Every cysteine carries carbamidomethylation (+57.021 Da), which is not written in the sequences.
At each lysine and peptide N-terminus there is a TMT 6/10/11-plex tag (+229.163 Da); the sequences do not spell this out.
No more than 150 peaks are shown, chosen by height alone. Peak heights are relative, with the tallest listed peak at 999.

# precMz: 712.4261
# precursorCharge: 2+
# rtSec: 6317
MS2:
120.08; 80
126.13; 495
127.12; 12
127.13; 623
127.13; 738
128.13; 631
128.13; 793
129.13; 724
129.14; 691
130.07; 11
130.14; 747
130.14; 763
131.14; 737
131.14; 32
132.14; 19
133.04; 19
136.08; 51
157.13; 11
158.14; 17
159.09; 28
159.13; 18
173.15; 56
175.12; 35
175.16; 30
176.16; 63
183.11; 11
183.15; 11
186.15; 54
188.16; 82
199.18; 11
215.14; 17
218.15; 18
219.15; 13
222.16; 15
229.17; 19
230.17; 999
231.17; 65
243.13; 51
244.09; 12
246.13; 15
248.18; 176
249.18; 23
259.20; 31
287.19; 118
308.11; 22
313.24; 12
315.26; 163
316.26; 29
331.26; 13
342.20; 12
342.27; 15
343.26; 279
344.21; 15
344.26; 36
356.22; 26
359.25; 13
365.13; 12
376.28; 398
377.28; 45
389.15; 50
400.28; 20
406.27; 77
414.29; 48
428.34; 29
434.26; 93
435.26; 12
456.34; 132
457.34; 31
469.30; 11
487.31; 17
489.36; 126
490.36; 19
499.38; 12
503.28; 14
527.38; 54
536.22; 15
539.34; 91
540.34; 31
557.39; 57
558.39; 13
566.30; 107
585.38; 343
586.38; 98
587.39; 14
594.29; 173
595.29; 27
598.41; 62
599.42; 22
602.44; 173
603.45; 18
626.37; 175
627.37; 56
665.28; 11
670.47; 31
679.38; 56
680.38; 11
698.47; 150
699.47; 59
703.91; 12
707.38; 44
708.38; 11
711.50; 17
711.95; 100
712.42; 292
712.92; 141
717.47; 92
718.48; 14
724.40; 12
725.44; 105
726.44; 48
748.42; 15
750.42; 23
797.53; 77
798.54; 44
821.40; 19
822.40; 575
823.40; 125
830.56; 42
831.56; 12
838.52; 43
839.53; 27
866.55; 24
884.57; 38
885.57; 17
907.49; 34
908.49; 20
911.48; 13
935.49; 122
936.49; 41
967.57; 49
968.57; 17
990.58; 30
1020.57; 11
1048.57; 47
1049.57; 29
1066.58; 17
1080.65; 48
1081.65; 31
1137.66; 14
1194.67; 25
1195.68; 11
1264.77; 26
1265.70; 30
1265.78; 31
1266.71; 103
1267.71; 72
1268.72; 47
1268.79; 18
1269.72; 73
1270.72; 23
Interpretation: GFCIDILK (99%)
Mods: only the fixed ones
Precursor mass error: +4.6 ppm
Cleavages seen: 7 of 7
Precursor neutral mass: 1422.838 Da
Ion assignments:
376.28 y1
489.36 y2
602.44 y3
717.47 y4
830.56 y5
990.58 y6
1137.66 y7
287.19 b1
434.26 b2
594.29 b3
707.38 b4
822.40 b5
935.49 b6
1048.57 b7
359.25 y1-NH3
259.20 a1
406.27 a2
566.30 a3
679.38 a4
907.49 a6
1020.57 a7
703.91 precursor-NH3^2
712.42 precursor^2
342.20 int IDI
389.15 int CID
536.22 int FCID
120.08 imm F
133.04 imm C(cam)
230.17 whole tag
126.13 reporter
127.12 reporter
127.13 reporter
127.13 reporter
128.13 reporter
128.13 reporter
129.13 reporter
129.14 reporter
130.14 reporter
130.14 reporter
131.14 reporter
131.14 reporter
132.14 reporter 13C
231.17 whole tag 13C
377.28 y1 13C
435.26 b2 13C
490.36 y2 13C
595.29 b3 13C
603.45 y3 13C
680.38 a4 13C
708.38 b4 13C
712.92 precursor^2 13C
718.48 y4 13C
823.40 b5 13C
831.56 y5 13C
908.49 a6 13C
936.49 b6 13C
1049.57 b7 13C
Probable co-eluting peptide: LLEIVSYK, charge 2, m/z 711.96; its peaks: b2 456.34, y2 539.34, b3 585.38, y3 626.37, b4 698.47, y4 725.44, b5 797.53, y5 838.52, b6 884.57, y6 967.57, y7 1080.65

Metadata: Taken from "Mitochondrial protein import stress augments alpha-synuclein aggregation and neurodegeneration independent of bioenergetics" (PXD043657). The material is from Mus musculus. The sample: material: spinal cord, Triton X-100 insoluble fraction; extract: 0.5% Triton X-100 insoluble fraction. For digestion, trypsin was used. Measurements were performed with Orbitrap Fusion Lumos as the instrument.